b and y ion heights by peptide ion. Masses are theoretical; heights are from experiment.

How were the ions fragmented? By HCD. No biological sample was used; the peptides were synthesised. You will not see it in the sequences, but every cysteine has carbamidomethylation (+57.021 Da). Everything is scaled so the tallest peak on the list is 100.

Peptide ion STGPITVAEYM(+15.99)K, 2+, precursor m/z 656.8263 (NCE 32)
147.113 100 y1+
189.087 14 b2+
294.148 14 y2+
343.161 13 b4+
456.245 10 b5+
457.212 31 y3+
534.276 29 y9++
557.293 8 b6+
562.786 7 y10++
586.254 17 y4+
756.360 43 y6+
857.407 91 y7+
970.491 15 y8+
1067.544 12 y9+
1124.566 15 y10+
1166.540 5 b11+

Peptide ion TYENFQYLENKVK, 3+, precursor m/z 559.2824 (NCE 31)
147.113 26 y1+
244.663 1 y4++
246.181 14 y2+
265.118 46 b2+
365.727 7 y6++
374.276 6 y3+
394.161 5 b3+
447.258 5 y7++
488.319 23 y4+
508.204 13 b4+
511.287 6 y8++
584.822 23 y9++
617.362 48 y5+
641.843 35 y10++
655.272 11 b5+
706.364 100 y11++
730.446 50 y6+
783.331 5 b6+
787.896 32 y12++
893.509 64 y7+
1021.568 19 y8+
1168.636 10 y9+
1282.679 3 y10+

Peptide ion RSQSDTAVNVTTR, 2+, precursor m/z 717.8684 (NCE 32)
175.119 39 y1+
244.140 5 b2+
276.167 6 y2+
372.199 3 b3+
373.675 5 b7++
377.214 6 y3+
423.209 6 b8++
459.231 4 b4+
476.283 5 y4+
480.231 6 b9++
529.765 7 b10++
574.258 100 b5+
580.289 5 b11++
590.326 5 y5+
675.306 7 b6+
689.394 3 y6+
746.343 21 b7+
760.431 10 y7+
845.411 25 b8+
861.479 91 y8+
959.454 28 b9+
976.506 7 y9+
1058.522 16 b10+
1063.538 9 y10+
1159.570 9 b11+
1191.596 8 y11+
1260.618 13 b12+
1278.628 27 y12+

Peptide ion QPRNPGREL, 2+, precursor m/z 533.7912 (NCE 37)
132.102 23 y1+
403.723 25 b7++
421.236 41 y7++
468.244 100 b8++
496.263 28 b4+
571.320 91 y5+
685.363 50 y6+